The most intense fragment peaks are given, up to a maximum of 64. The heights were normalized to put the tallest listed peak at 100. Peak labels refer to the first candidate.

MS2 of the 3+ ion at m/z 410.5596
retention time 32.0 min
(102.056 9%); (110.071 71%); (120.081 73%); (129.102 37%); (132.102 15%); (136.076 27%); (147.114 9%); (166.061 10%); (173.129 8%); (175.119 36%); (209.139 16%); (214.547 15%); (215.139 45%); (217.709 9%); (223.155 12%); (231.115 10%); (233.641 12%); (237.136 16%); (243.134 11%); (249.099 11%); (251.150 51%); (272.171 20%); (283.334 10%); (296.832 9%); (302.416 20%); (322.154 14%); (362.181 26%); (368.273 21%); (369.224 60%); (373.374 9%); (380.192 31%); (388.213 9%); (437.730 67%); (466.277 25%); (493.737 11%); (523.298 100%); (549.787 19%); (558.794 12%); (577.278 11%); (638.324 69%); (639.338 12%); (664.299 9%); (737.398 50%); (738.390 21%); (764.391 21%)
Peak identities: immonium E 102.056, immonium H 110.071, y1 175.119, internal HV-CO 209.139, a2 215.139, internal LH-CO 223.155, y4(2+) 233.641, internal HV 237.136, b2 243.134, internal LH 251.150, y2 272.171, internal ELH-H2O 362.181, y3 369.224, internal ELH 380.192, y8(2+) 437.730, y4 466.277, y5 523.298, y10-H2O(2+) 549.787, y10(2+) 558.794, y6 638.324, y7 737.398, b7 764.391
Plausible peptides:
#1 LELHVDGPPPR, high
PTMs: none; Formula: C55H88N16O16; Explained intensity: 67%; Protein: Alpha-1B-glycoprotein (A1BG, P04217); Protein positions: 392-402; Taxon: Homo sapiens; Measured neutral mass: 1228.657 Da; Stretches of unproven order: none

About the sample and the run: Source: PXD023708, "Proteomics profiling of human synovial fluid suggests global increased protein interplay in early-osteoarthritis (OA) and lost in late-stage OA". Biological source: Homo sapiens. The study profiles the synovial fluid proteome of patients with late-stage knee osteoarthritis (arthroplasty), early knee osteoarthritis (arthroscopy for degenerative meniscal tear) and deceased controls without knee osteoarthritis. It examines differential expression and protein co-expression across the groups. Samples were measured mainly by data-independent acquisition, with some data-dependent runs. Sample conditions: material: synovial fluid; clinical group: knee osteoarthritis. Peptides were produced with trypsin as the protease. Precursors were fragmented using HCD; instrument: Q Exactive HF-X.